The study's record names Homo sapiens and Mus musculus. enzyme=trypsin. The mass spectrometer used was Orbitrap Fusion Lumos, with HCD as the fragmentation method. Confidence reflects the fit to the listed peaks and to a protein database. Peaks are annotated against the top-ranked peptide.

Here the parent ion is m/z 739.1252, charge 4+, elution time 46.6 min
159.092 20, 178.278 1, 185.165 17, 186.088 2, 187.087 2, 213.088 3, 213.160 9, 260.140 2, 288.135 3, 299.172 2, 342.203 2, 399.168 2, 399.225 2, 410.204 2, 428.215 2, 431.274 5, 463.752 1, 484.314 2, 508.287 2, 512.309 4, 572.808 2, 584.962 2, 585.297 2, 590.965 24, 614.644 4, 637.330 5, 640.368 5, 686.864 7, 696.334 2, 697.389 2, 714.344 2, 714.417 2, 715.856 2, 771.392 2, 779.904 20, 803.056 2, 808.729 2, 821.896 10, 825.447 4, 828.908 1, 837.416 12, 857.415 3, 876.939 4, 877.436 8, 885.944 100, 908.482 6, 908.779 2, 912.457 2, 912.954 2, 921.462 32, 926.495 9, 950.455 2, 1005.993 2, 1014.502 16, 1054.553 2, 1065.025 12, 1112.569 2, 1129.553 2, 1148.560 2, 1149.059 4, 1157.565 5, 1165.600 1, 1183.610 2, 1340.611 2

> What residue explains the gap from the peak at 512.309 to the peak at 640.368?
Subtraction gives 128.059, which matches the residue mass of glutamine (Q) (128.059).

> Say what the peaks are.
* 431.274 = y3 +RQK
* 508.287 = y8^2+
* 572.808 = y9^2+ +E
* 637.330 = y10^2+ +E
* 686.864 = y11^2+ +V
* 779.904 = y12^2+ +W
* 837.416 = y13^2+ +D
* 885.944 = y14^2+ +P
* 590.965 = y14^3+
* 921.462 = y15^2+ +A
* 614.644 = y15^3+
* 1014.502 = y16^2+ +W
* 1065.025 = y17^2+ +T
* 1157.565 = y19^2+ +GQ
* 213.160 = b2 +LV
* 342.203 = b3 +E
* 399.225 = b4 +G
* 512.309 = b5 +L
* 640.368 = b6 +Q
* 697.389 = b7 +G
* 825.447 = b8 +Q
* 926.495 = b9 +T
* 1112.569 = b10 +W
* 1183.610 = b11 +A
* 771.392 = y12-NH3^2+
* 828.908 = y13-NH3^2+
* 876.939 = y14-H2O^2+
* 877.436 = y14-NH3^2+
* 912.457 = y15-H2O^2+
* 912.954 = y15-NH3^2+
* 1005.993 = y16-NH3^2+
* 1148.560 = y19-H2O^2+
* 1149.059 = y19-NH3^2+
* 908.482 = b9-H2O
* 1165.600 = b11-H2O
* 185.165 = a2
* 484.314 = a5
* 186.088 = QG internal
* 213.088 = PD internal
* 260.140 = TW-CO internal
* 288.135 = TW internal
* 299.172 = GLQ internal
* 399.168 = PDW internal
* 428.215 = EGLQ internal
* 159.092 = imm W

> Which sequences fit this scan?
* LVEGLQGQTWAPDWVEELREADRQK, probability 0.99

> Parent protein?
2-hydroxyacyl-CoA lyase 2 (ILVBL, A1L0T0, Homo sapiens), residues 405 to 429.

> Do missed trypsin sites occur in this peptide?
2: after R19 and R23.